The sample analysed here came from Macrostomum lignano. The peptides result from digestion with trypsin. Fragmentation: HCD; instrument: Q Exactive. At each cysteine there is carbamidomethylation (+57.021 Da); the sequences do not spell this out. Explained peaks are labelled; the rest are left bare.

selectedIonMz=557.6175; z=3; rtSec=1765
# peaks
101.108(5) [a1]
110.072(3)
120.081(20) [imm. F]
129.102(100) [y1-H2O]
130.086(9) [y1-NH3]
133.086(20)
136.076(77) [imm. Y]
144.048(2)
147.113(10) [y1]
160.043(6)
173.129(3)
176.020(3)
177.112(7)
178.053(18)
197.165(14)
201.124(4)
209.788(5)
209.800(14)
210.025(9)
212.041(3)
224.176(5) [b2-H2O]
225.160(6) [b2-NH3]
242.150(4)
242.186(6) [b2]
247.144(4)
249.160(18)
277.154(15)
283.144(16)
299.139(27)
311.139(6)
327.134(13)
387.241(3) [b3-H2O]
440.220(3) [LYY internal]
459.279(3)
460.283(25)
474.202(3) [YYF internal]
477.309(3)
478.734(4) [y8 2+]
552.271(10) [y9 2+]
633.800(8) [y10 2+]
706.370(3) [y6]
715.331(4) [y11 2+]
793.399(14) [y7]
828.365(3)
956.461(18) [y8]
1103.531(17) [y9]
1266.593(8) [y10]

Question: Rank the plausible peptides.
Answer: KLYYFYSVRSGCK
Estimated confidence: very high

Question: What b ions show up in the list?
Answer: b2.

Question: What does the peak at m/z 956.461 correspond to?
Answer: You are looking at y8 at m/z 956.461, which corresponds to the last 8 residues (YSVRSGCK), charge 1+.